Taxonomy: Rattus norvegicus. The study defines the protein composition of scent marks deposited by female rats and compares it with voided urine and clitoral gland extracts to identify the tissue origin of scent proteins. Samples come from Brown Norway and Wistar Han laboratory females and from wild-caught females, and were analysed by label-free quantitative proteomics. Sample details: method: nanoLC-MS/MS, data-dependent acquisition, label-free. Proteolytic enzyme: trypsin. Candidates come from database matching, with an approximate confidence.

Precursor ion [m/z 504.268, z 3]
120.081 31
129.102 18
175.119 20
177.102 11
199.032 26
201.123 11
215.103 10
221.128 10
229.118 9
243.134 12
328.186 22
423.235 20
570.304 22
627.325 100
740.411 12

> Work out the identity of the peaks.
175.12: y1, 423.24: y3, 627.33: y5, 740.41: y6, 229.12: b2, 328.19: b3, 201.12: a2, 215.10: internal DV, 243.13: internal LE, 120.08: imm F

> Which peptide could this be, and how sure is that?
  IDVLENSLGFTFR 0.99

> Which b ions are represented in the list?
b2 and b3.

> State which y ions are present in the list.
y1, y3, y5 and y6.